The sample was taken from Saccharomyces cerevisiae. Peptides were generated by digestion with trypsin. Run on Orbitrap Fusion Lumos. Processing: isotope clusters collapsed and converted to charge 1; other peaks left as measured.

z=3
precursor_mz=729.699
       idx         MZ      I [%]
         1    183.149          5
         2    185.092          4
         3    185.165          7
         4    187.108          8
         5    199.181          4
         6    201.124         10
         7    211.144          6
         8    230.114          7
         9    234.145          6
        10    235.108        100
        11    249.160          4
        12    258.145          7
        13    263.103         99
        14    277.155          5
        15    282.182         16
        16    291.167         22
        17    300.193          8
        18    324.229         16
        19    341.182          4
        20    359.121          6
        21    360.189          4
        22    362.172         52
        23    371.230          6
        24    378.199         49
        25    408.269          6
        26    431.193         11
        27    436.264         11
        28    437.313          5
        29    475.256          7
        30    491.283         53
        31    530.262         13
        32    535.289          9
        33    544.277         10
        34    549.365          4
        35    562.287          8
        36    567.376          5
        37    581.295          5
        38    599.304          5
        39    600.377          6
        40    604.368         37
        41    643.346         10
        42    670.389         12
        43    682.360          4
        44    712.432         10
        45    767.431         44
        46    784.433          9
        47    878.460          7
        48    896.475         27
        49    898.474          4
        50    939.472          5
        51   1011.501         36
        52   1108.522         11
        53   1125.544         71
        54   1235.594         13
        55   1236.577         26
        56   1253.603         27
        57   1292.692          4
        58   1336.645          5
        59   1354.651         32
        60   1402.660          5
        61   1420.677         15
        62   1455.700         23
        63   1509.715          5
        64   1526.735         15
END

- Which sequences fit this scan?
    DFVLSVATTQNDEYILSGSK: 99%

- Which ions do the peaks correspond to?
  234.145 is y(2); 291.167 is y(3); 378.199 is y(4); 491.283 is y(5); 604.368 is y(6); 767.431 is y(7); 896.475 is y(8); 1011.501 is y(9); 1125.544 is y(10); 1253.603 is y(11); 1354.651 is y(12); 1455.700 is y(13); 1526.735 is y(14); 263.103 is b(2); 362.172 is b(3); 475.256 is b(4); 562.287 is b(5); 360.189 is y(4)-18; 878.460 is y(8)-18; 1108.522 is y(10)-17; 1235.594 is y(11)-18; 1236.577 is y(11)-17; 1336.645 is y(12)-18; 1509.715 is y(14)-17; 544.277 is b(5)-18; 643.346 is b(6)-18; 1402.660 is b(13)-18; 235.108 is a(2); 187.108 is SV internal; 201.124 is LS internal; 230.114 is TQ internal; 249.160 is YI-28 internal; 258.145 is SVA internal; 277.155 is YI internal; 282.182 is VLS-18 internal; 300.193 is VLS internal; 359.121 is NDE internal; 371.230 is LSVA internal